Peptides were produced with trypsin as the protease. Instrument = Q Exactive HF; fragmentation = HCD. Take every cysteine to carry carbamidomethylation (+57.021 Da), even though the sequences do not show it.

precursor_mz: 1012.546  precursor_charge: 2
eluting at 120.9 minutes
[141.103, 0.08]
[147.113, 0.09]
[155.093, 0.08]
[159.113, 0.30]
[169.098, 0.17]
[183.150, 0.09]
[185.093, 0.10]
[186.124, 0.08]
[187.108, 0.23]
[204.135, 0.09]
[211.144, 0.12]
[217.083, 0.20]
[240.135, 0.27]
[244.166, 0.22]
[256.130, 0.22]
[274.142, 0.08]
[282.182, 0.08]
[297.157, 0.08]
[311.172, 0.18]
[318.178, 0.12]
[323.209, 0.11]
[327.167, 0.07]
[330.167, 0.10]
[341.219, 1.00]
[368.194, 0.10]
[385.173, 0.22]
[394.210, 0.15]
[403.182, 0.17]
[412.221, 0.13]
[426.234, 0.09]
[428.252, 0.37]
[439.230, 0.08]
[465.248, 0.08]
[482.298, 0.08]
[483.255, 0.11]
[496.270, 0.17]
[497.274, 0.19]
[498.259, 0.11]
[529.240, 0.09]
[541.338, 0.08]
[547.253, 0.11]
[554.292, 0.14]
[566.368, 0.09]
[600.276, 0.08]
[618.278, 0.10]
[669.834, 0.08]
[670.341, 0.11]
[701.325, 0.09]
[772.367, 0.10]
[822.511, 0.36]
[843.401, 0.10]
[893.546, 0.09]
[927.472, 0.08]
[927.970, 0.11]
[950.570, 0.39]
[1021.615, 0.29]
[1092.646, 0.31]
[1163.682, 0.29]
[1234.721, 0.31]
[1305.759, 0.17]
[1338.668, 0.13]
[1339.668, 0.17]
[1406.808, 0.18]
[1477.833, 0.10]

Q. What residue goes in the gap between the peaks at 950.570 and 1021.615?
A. The observed gap, 71.045, agrees with the residue mass of alanine (A), 71.037.

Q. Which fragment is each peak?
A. {"147.11": "y1+", "244.17": "y2+", "341.22": "y3+", "428.25": "y4+", "541.34": "y5+", "822.51": "y8+", "893.55": "y9+", "950.57": "y10+", "1021.62": "y11+", "1092.65": "y12+", "1163.68": "y13+", "1234.72": "y14+", "1305.76": "y15+", "1406.81": "y16+", "1477.83": "y17+", "547.25": "b6+", "323.21": "y3-H2O+", "529.24": "b6-H2O+", "600.28": "b7-H2O+", "701.33": "b8-H2O+", "772.37": "b9-H2O+", "843.40": "b10-H2O+", "141.10": "int. PA-CO", "169.10": "int. PA", "185.09": "int. SP", "240.14": "int. PAA", "256.13": "int. SPA", "282.18": "int. PAL", "297.16": "int. AGAP", "311.17": "int. PAAA", "327.17": "int. SPAA", "412.22": "int. PAAAT", "482.30": "int. PALLS", "483.26": "int. PAAATA"}

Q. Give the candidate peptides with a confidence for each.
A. GYSPAAATAAAAAGAPALLSPPK
Est. probability: 99%
Could also be: none close

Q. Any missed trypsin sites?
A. None were missed.